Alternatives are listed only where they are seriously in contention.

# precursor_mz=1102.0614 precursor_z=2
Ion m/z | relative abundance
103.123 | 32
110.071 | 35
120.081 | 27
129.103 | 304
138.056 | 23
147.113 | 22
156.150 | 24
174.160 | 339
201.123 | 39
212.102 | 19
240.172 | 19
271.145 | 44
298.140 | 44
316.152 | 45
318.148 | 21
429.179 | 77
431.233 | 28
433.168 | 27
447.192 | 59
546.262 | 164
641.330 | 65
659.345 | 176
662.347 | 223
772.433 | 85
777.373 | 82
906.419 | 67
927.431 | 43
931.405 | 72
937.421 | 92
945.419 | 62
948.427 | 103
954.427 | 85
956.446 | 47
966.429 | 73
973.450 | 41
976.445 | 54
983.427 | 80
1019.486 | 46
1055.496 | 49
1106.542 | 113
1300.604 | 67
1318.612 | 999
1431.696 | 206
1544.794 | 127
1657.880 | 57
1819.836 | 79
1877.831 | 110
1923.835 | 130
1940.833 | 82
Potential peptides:
* DLSMVILLPDSIEDESTGLR - 99%
Modified residues: none; Molecular formula: C94H159N23O35S; Theoretical neutral mass: 2202.1090 Da; Explained intensity: 57%; Observed mass: 2202.108 Da
What each peak is: 201.123 = a2, 298.140 = b3-H2O, 316.152 = b3, 318.148 = internal-SMV, 429.179 = b4-H2O, 431.233 = internal-LSMV, 447.192 = b4, 546.262 = b5, 641.330 = b6-H2O, 659.345 = b6, 662.347 = y6, 772.433 = b7, 777.373 = y7, 906.419 = y8, 1019.486 = y9, 1106.542 = y10, 1300.604 = y12-H2O, 1318.612 = y12, 1431.696 = y13, 1544.794 = y14, 1657.880 = y15

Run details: Digestion protease: trypsin.